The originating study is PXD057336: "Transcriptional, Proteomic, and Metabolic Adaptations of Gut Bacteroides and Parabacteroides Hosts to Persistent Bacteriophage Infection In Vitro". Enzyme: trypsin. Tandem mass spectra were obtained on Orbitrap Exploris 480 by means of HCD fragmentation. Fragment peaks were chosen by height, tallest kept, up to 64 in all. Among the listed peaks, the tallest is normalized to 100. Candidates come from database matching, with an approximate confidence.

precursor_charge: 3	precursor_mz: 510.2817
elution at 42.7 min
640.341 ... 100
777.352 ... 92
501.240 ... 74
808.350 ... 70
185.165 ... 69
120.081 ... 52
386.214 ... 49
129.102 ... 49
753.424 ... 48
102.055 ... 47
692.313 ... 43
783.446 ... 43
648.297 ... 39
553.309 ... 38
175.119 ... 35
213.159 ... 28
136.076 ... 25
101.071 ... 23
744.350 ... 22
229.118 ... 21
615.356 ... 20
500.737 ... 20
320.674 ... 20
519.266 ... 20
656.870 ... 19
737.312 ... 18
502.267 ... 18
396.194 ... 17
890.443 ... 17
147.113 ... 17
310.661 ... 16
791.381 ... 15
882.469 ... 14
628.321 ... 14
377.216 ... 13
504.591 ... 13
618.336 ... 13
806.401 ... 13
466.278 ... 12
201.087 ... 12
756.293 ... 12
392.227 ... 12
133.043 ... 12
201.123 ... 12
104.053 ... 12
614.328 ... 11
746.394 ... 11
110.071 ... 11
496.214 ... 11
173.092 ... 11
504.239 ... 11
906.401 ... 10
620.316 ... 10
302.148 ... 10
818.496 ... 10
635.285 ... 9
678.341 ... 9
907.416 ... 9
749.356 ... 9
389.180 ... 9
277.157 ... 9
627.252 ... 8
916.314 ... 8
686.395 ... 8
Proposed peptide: GHPQVVQPAIQQAR
Certainty: 0.90
Modified residues: none
Precursor mass error: -2.4 ppm
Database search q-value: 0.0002
Assignments: 101.071 imm(Q), 110.071 imm(H), 175.119 y1, 392.227 y7^2, 502.267 y4, 519.266 b5, 615.356 y5, 618.336 b6, 686.395 y6, 746.394 b7, 783.446 y7
Probably co-isolated: SREQFELSSYKR/3 at m/z 510.59, with 466.278 y3, 501.240 b4, 553.309 y4, 640.341 y5, 753.424 y6, 777.352 b6, 882.469 y7